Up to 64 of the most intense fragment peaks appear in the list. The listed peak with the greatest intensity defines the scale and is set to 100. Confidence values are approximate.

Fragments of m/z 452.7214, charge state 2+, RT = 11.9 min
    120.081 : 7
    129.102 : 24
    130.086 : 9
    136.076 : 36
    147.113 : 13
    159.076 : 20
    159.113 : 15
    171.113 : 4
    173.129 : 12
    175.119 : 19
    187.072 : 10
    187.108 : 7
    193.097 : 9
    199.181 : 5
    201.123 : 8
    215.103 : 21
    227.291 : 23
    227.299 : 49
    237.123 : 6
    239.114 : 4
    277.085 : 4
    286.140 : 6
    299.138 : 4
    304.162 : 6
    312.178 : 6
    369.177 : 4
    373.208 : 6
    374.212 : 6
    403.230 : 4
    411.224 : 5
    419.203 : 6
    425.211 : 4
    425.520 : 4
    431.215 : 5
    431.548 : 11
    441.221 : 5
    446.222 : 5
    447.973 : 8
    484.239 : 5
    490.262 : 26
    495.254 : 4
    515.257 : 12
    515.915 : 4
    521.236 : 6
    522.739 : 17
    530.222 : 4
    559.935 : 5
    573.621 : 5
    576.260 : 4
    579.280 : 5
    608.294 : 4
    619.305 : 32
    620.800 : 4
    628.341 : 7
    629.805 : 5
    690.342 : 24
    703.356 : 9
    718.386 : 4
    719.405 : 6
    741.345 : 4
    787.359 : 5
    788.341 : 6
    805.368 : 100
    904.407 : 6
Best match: VN(deam)AESVER
P(correct): 99%
Modifications: deamidation on N2 | Elemental formula: C36H61N11O16 | Theoretical neutral mass: 903.4298 Da | Precursor mass error: -1.7 ppm | Intensity explained: 37% | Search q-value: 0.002 | Protein's organism: Homo sapiens | Order not shown by the fragments: none
Fragment ions:
805.37  y7
619.31  y5
490.26  y4
690.34  y6
215.10  b2
175.12  y1
187.11  a2
304.16  y2
237.12  y4-NH3++
286.14  b3
788.34  y7-NH3
787.36  y7-H2O
403.23  y3

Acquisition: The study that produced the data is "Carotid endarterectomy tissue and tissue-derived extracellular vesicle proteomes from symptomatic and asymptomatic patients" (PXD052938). Species of origin: Homo sapiens. The protease here was trypsin. The fragmentation method was HCD, and the measurements were made on Orbitrap Exploris 480.